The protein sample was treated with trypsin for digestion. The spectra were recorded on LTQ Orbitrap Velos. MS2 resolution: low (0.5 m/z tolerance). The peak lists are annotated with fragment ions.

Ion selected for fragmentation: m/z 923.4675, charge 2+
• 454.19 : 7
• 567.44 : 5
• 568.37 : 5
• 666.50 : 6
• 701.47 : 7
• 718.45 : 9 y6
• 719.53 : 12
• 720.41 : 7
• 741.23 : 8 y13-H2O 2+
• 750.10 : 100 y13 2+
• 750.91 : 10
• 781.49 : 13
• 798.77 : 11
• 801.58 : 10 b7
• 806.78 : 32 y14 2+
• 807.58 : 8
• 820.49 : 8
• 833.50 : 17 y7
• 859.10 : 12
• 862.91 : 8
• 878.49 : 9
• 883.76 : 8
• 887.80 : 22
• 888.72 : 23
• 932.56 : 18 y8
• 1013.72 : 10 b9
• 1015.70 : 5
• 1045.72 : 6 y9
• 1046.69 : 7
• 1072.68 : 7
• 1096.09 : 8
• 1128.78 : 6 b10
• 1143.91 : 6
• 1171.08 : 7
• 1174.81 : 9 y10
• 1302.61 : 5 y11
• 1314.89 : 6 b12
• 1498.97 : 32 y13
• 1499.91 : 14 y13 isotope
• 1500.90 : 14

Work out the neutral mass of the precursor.
1844.920 Da; that is (m/z − 1.00728) times 2.

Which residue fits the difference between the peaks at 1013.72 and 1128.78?
Measured gap 115.06 versus residue mass 115.03: a match to aspartate (D).

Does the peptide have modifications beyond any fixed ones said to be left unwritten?
None.

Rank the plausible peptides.
1) AYIPVQEIVDGEEIDR [0.99]

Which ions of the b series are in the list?
b7, b9, b10 and b12.

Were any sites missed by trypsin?
Zero.

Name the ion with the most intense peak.
The ion at m/z 750.10 is y13 2+, corresponding to the last 13 residues (PVQEIVDGEEIDR), charge 2+.